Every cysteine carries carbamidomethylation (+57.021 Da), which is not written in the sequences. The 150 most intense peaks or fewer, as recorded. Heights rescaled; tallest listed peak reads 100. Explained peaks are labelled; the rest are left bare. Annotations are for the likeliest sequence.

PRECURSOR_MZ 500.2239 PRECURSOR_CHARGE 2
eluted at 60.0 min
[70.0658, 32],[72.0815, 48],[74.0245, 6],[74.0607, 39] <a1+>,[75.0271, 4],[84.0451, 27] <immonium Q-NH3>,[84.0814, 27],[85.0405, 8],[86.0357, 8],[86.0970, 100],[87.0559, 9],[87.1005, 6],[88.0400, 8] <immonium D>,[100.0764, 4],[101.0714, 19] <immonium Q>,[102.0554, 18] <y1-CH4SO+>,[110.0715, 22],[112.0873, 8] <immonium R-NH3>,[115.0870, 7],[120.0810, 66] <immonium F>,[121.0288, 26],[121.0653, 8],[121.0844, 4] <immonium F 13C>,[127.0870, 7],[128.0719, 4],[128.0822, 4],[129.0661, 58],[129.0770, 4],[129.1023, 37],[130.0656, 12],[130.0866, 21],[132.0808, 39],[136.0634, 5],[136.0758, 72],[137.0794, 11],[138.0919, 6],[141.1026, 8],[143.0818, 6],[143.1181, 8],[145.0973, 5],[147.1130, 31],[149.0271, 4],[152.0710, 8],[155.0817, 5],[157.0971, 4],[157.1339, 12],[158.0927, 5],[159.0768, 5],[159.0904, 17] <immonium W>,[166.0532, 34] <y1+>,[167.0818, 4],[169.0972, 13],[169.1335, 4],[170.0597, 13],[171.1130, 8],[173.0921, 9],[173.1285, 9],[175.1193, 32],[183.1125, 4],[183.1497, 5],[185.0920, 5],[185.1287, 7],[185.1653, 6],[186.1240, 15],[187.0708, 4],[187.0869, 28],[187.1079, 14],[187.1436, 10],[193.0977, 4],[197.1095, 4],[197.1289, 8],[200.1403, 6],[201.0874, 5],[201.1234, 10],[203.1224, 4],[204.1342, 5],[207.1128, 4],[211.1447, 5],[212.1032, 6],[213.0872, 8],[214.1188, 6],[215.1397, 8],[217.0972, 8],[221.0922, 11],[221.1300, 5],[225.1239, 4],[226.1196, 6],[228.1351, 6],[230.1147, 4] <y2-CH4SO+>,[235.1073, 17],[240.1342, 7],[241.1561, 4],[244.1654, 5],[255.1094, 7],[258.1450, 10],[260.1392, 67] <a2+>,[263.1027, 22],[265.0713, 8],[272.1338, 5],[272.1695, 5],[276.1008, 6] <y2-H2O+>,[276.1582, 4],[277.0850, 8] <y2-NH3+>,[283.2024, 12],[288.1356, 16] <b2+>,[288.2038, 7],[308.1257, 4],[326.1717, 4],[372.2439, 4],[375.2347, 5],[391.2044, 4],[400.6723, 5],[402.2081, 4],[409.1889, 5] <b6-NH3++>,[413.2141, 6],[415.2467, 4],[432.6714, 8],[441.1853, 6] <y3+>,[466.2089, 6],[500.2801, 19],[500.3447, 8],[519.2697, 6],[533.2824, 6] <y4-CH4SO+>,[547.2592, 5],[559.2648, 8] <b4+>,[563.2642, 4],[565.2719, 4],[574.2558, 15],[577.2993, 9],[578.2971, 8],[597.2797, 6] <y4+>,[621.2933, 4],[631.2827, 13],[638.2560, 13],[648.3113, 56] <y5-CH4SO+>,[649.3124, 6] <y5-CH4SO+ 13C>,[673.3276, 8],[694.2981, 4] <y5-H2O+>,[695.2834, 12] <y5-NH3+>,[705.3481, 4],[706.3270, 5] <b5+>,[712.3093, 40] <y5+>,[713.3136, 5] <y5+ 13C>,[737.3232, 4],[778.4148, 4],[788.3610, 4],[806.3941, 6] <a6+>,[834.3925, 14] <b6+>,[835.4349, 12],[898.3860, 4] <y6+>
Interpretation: TWDRFQM[Oxidation] [0.70]
Neutral mass: 998.433 Da

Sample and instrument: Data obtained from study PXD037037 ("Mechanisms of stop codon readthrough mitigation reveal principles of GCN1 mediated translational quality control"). The study covers Caenorhabditis elegans and Homo sapiens. Digested with trypsin. Instrument used: Q Exactive HF. Fragmentation used: HCD.